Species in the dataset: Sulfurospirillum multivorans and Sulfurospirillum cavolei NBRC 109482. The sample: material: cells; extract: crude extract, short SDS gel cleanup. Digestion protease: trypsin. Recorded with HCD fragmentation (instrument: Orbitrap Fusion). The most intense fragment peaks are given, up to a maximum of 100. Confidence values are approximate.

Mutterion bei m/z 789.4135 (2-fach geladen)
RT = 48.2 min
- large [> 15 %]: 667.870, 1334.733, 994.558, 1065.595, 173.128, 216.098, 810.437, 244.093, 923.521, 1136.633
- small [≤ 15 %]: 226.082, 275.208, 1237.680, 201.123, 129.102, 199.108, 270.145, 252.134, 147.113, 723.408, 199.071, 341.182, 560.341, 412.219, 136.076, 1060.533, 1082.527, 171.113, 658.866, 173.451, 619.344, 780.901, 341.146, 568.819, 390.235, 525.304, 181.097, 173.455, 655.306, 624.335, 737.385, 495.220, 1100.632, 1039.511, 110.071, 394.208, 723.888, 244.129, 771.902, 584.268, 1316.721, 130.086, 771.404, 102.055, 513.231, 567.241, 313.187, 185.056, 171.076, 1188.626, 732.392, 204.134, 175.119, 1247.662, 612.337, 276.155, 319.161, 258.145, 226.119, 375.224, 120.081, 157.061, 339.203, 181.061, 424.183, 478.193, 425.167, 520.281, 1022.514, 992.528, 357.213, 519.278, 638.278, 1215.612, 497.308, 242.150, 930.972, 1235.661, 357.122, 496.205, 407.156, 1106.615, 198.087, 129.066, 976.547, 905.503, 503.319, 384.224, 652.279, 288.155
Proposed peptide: NEPTAAALSYGLDKK
Certainty: 99%
Mods: none
Elemental formula: C69H112N18O24
Calculated monoisotopic mass: 1576.8097 Da
Share of listed intensity explained: 81%
Bond coverage: 14 of 14
Protein match: Chaperone protein DnaK (dnaK, A0AA86AMD5)
Residues: 169-183
Organism: Sulfurospirillum multivorans
What each peak is: imm. E 102.055 | y1-H2O 129.102 | y1-NH3 130.086 | imm. Y 136.076 | y1 147.113 | GL internal 171.113 | LS-CO internal 173.128 | PT-H2O internal 181.097 | PT internal 199.108 | LS internal 201.123 | a2 216.098 | b2-H2O 226.082 | b2 244.093 | DK internal 244.129 | PTA-H2O internal 252.134 | PTA internal 270.145 | y2 275.208 | b3 341.146 | PTAA internal 341.182 | LDK internal 357.213 | y3 390.235 | PTAAA internal 412.219 | b4-H2O 424.183 | b4-NH3 425.167 | b5-H2O 495.220 | b5-NH3 496.205 | y4 503.319 | b5 513.231 | PTAAAL internal 525.304 | y5 560.341 | b6-NH3 567.241 | y11 2+ 568.819 | b6 584.268 | y12 2+ 619.344 | b7-NH3 638.278 | b7 655.306 | y13-H2O 2+ 658.866 | y13 2+ 667.870 | y6 723.408 | y14 2+ 732.392 | parent-NH3 2+ 780.901 | y7 810.437 | y8-H2O 905.503 | y8 923.521 | y9-H2O 976.547 | y9 994.558 | y10 1065.595 | y11 1136.633 | y12 1237.680 | y13-H2O 1316.721 | y13 1334.733